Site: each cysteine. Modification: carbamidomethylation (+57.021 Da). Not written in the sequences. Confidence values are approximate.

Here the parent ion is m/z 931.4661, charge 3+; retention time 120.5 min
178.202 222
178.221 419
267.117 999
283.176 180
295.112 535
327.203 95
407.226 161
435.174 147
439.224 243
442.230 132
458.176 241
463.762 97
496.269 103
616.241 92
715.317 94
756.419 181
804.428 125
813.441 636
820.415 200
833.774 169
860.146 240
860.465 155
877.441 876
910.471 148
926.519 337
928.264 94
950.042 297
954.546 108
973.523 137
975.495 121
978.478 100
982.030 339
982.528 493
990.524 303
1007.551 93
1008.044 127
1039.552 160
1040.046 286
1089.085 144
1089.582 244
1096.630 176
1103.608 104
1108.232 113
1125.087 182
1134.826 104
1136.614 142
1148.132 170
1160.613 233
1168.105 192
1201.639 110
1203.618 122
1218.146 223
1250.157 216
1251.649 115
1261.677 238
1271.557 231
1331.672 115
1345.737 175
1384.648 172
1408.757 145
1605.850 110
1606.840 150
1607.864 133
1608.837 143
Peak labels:
| m/z | ion |
|---|---|
| 267.12 | a2+ |
| 295.11 | b2+ |
| 327.20 | PTK internal |
| 407.23 | y7-CH4SO++ |
| 439.22 | y7++ |
| 442.23 | DPTK internal |
| 458.18 | b3+ |
| 616.24 | b5+ |
| 715.32 | b6+ |
| 756.42 | y6-CH4SO+ |
| 813.44 | y7-CH4SO+ |
| 820.42 | y6+ |
| 877.44 | y7+ |
| 973.52 | y17-NH3++ |
| 978.48 | b18-NH3++ |
| 982.03 | y17++ |
| 982.53 | y17++ isotope |
| 990.52 | y8+ |
| 1007.55 | y18-CH4SO++ |
| 1008.04 | y18-CH4SO++ isotope |
| 1039.55 | y18++ |
| 1040.05 | y18++ isotope |
| 1089.09 | y19++ |
| 1089.58 | y19++ isotope |
| 1096.63 | y10-CH4SO+ |
| 1103.61 | y9+ |
| 1160.61 | y10+ |
| 1168.11 | y21++ |
| 1261.68 | y11+ |
| 1271.56 | b11+ |
| 1384.65 | b12+ |
| 1408.76 | y12+ |
Leading candidate: MYYSAVDPTKDIFTGLIGPM(ox)KICR
Match confidence: 0.99
Modifications: oxidation on M20; Elemental formula: C125H198N30O36S3; Monoisotopic mass: 2791.3747 Da; Mass error: +0.6 ppm; Intensity explained: 61%; Cleavages seen: 13 of 23; Measured neutral mass: 2791.376 Da; Residues the ladder does not order: M1-Y2, S4-A5, P8-D11, P19-R24

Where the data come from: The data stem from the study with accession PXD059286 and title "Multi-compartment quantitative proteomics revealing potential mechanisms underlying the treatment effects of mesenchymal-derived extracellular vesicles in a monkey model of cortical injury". The sample under study is from Macaca mulatta. The sample: material: depleted plasma; health: cortical injury of primary motor cortex; time: 14 days after injury (before second infusion). Protein cleavage by trypsin. Precursors were fragmented using HCD; instrument: Orbitrap Fusion Lumos.